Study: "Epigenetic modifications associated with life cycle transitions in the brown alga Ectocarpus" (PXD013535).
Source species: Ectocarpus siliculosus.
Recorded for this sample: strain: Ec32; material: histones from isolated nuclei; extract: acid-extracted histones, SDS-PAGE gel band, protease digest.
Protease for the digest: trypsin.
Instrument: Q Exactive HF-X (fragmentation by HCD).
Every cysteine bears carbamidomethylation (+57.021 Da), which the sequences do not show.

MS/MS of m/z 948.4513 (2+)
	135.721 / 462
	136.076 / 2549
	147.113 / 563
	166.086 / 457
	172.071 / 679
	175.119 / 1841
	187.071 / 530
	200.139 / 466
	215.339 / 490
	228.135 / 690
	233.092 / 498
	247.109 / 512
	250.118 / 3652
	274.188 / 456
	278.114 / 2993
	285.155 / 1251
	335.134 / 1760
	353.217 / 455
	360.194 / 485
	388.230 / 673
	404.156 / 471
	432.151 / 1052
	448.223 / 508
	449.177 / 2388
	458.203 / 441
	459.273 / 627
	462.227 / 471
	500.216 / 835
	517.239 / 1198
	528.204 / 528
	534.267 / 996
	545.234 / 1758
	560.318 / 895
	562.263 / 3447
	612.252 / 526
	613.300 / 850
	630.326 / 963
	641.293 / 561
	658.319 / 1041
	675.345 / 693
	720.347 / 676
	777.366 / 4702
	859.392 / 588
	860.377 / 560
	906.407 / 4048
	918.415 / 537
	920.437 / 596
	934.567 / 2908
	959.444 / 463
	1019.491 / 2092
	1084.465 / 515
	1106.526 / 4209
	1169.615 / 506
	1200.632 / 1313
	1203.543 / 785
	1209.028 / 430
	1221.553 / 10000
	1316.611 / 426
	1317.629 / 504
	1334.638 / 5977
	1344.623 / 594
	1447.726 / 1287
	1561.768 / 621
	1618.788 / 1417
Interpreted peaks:
imm Y: 136.076
int(GN): 172.071
y(1): 175.119
int(EG): 187.071
int(NL-CO): 200.139
int(NL): 228.135
a(2): 250.118
y(2): 274.188
b(2): 278.114
int(GNL): 285.155
b(3): 335.134
y(3): 388.230
b(4)-NH3: 432.151
int(YGNL): 448.223
b(4): 449.177
y(4): 459.273
a(5): 534.267
b(5)-NH3: 545.234
y(5): 560.318
b(5): 562.263
b(6)-NH3: 658.319
b(6): 675.345
y(6): 720.347
y(7): 777.366
b(8)-H2O: 859.392
b(8)-NH3: 860.377
y(8): 906.407
y(9): 1019.491
y(10): 1106.526
y(11)-H2O: 1203.543
y(11): 1221.553
y(12): 1334.638
y(13): 1447.726
y(14): 1561.768
y(15): 1618.788
Shortlist:
* NYGNLIDSLEGCTANVR	99%
PTMs: only the fixed ones
Formula: C78H126N24O29S
Monoisotopic mass: 1894.8843 Da
Error: +2.0 ppm
Intensity explained: 78%
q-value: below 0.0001
Observed mass: 1894.888 Da